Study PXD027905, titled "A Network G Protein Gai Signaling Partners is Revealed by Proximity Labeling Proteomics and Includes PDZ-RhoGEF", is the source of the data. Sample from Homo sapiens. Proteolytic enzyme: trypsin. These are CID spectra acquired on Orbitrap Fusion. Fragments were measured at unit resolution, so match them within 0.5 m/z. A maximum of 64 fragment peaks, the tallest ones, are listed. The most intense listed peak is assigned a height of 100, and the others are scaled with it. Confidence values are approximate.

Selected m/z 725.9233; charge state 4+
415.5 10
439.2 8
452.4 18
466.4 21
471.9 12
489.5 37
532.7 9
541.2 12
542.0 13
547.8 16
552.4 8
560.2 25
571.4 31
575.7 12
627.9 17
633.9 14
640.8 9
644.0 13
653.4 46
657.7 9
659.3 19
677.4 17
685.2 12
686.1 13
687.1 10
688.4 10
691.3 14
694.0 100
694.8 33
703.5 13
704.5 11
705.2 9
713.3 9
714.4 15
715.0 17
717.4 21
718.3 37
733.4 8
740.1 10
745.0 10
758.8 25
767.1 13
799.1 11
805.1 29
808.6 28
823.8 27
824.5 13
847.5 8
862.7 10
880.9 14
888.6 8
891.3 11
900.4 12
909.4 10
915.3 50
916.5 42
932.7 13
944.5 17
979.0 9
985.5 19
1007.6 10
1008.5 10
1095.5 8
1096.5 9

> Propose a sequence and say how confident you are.
(tmt)-K(tmt)ENTPLLNC(cam)AK(tmt)PDQDIK(tmt)
P(correct): 0.99

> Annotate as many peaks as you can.
489.5 [y2], 847.5 [y5], 944.5 [y6], 767.1 [y9^2], 985.5 [y13^2], 466.4 [b4^2], 571.4 [b6^2], 627.9 [b7^2], 979.0 [b11^2], 653.4 [b11^3], 688.4 [a2]

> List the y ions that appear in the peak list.
y2, y5, y6, y9 and y13.